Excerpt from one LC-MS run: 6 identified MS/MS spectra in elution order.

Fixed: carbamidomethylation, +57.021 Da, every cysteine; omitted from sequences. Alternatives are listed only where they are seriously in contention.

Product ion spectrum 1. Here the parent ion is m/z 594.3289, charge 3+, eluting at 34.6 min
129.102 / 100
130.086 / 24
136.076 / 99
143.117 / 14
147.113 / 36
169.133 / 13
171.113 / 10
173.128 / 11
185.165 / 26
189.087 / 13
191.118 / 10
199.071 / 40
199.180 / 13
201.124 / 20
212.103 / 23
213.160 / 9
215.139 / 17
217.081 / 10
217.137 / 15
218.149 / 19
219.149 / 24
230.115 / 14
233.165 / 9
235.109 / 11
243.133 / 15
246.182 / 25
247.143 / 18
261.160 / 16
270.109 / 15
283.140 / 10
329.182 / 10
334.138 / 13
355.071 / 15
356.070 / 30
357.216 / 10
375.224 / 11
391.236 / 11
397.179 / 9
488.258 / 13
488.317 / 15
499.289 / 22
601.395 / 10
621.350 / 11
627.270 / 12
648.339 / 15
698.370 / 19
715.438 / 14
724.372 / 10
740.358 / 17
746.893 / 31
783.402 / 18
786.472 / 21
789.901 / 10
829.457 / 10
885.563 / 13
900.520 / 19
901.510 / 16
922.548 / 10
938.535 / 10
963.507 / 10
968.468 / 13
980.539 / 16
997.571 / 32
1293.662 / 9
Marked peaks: y1-H2O = 129.102; imm(Y) = 136.076; y1 = 147.113; y9 = 997.571; y2 = 246.182; y1-NH3 = 130.086; y9^2 = 499.289; y7 = 786.472; y8 = 900.520; b6 = 783.402; y9-NH3 = 980.539; y4 = 488.317; y6 = 715.438; y3 = 375.224; b3 = 391.236; internal VTQ = 329.182; internal PNA = 283.140; y3-H2O = 357.216; y5 = 601.395
Call: YKVTQYPNANLLEVK via the M+1 peak (high, 99%)

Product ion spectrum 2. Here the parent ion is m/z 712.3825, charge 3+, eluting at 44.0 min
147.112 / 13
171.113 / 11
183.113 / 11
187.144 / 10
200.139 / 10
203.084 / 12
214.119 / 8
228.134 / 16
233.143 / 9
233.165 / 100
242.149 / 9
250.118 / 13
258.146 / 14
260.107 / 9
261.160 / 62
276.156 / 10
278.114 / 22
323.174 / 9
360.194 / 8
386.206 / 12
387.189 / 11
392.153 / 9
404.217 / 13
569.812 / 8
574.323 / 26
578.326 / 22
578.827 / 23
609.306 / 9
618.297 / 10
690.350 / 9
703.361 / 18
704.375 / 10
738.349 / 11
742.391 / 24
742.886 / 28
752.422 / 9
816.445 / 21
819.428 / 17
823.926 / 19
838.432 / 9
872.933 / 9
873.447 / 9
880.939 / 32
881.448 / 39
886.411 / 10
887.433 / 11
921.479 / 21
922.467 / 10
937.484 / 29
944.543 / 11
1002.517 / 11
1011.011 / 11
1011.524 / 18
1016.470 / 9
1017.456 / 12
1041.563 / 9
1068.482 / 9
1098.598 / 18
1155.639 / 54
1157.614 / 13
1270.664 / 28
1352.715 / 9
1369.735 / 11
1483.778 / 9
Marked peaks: a2 = 233.165; b2 = 261.160; y10 = 1155.639; y15^2 M+1 = 881.448; y15^2 = 880.939; y16^2 = 937.484; y11 = 1270.664; y13^2 M+1 = 742.886; y5 = 574.323; y13^2 = 742.391; y10^2 M+1 = 578.827; internal NY = 278.114; y10^2 = 578.326; y7 = 816.445; b16-NH3^2 = 921.479; y14^2 = 823.926; y6 = 703.361; internal LN = 228.134; y2-H2O = 258.146; y1 = 147.112; internal NY-CO = 250.118; y3 = 404.217; y3-H2O = 386.206; y17^2 = 1011.011; y3-NH3 = 387.189; y17-NH3^2 = 1002.517; y8 = 944.543; internal GI = 171.113; y12 = 1369.735; internal LN-CO = 200.139; y2 = 276.156; internal NYN = 392.153; y12-NH3 = 1352.715; internal IQ = 242.149; y9-NH3 = 1041.563; y13 = 1483.778; y10-NH3^2 = 569.812; internal NV = 214.119
Call: LFLNYNVDPNKLEGIQEK via the M+1 peak (high, 99%)

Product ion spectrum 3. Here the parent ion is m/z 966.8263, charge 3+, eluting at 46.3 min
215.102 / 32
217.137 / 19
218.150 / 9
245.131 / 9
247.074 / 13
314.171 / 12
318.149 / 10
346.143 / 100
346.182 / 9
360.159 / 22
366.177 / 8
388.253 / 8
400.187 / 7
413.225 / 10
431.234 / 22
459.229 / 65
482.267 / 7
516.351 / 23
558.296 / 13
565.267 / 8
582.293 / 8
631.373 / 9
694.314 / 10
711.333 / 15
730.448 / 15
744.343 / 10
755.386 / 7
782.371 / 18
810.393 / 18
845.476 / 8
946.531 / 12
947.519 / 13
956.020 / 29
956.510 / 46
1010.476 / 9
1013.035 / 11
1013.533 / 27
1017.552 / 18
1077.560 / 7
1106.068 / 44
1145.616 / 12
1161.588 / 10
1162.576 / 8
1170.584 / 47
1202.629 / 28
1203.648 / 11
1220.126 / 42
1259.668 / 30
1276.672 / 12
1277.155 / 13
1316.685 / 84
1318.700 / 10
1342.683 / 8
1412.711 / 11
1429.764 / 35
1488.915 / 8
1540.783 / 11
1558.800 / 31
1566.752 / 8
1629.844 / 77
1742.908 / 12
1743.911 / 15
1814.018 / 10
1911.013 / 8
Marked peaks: b3 = 346.143; y15 = 1316.685; y18 = 1629.844; b4 = 459.229; y25^2 = 1170.584; y24^2 = 1106.068; y26^2 = 1220.126; y16 = 1429.764; b2 = 215.102; y17 = 1558.800; y14 = 1259.668; y21^2 = 956.020; y13 = 1202.629; y22^2 M+1 = 1013.533; y5 = 516.351; internal DMI = 360.159; a4 = 431.234; internal MI-CO = 217.137; y10 = 1017.552; y7 = 730.448; y19 M+1 = 1743.911; b5 = 558.296; internal DM = 247.074; y9 = 946.531; internal IAE = 314.171; y27^2 = 1276.672; y19 = 1742.908; y12 = 1145.616; y17-H2O = 1540.783; y16-NH3 = 1412.711; y22^2 = 1013.035; a3 = 318.149; y25-H2O^2 = 1161.588; y6 = 631.373; y2 = 218.150; internal MI = 245.131; y8 = 845.476; y21 = 1911.013; y4 = 388.253; y23^2 = 1077.560
Call: VDMIVEGENPAIAELGGGGAATDVDKAVAK via the M+1 peak (high, 99%)

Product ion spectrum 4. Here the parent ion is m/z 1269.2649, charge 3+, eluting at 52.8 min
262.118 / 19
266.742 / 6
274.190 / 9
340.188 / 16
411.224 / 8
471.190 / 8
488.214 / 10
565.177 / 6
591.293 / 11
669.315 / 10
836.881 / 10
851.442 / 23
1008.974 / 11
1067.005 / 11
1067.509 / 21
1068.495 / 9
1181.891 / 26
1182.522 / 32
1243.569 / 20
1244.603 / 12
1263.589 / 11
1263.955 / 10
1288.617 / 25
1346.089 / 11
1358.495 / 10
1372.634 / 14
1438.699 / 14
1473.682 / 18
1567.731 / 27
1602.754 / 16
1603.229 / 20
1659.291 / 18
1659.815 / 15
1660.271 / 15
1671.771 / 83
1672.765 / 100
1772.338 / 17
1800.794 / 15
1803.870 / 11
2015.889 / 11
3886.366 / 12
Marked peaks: y14 M+1 = 1672.765; y14 = 1671.771; y31^3 = 1181.891; y7 = 851.442; b19^2 = 1067.509; y10 = 1243.569; b2 = 262.118; y29^2 = 1659.291; y12 = 1473.682; y31^2 = 1772.338; internal PEL = 340.188; y28^2 = 1602.754; y15 = 1800.794; y11 = 1372.634; y5 = 591.293; b4 = 488.214; internal PELAEE = 669.315; y2 = 274.190; b4-NH3 = 471.190; internal PELA = 411.224
Call: FNPELAEEGKN[Deamidated]PFSLDSKEPTTEYNDFIMGEVR via the M+1 peak (fairly high, 85%)

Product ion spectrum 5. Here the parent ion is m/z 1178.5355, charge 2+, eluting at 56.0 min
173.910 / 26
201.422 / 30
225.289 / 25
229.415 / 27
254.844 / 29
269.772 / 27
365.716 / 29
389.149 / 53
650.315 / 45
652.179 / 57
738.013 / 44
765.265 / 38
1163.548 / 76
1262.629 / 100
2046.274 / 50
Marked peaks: y11 = 1262.629; y10 = 1163.548; b3 = 389.149; y5 = 650.315; b6 = 765.265
Call: DICTDCDLVVEAAIENM[Oxidation]EIK via the M+2 peak (fairly high, 90%)

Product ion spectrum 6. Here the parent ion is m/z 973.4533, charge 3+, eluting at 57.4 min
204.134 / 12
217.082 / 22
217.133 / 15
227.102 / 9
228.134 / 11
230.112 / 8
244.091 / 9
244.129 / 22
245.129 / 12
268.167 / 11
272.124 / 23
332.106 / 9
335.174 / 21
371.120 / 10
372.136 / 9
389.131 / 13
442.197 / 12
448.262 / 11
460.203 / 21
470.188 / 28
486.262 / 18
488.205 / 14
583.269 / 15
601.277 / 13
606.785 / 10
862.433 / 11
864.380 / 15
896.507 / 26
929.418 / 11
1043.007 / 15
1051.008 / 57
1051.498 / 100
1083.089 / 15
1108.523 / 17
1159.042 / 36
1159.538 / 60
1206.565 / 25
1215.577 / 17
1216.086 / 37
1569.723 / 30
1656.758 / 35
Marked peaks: y21^2 M+1 = 1159.538; y19^2 = 1051.008; y22^2 M+1 = 1216.086; y21^2 = 1159.042; y15 = 1656.758; y14 = 1569.723; b5-H2O = 470.188; y11 = 1206.565; internal N[Deamidated]GV = 272.124; b2 = 217.082; y3 = 335.174; a5 = 460.203; y20^2 = 1108.523; y22^2 = 1215.577; internal PF-CO = 217.133; b6-H2O = 583.269; y8 = 864.380; b5 = 488.205; b4 = 389.131; b6 = 601.277; y2 = 204.134; internal PF = 245.129; y4 = 448.262; b4-H2O = 371.120; b3 = 332.106; internal PE = 227.102; internal QD = 244.091
Call: SEN[Deamidated]GVITDPFSLSPEHTIQDADDLMGK via the M+1 peak (fairly high, 90%)

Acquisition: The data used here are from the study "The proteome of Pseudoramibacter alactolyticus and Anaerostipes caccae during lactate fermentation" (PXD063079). The study's record names Anaerostipes caccae and Pseudoramibacter alactolyticus. Digestion was done with trypsin. Acquisition details: instrument Q Exactive, fragmentation HCD.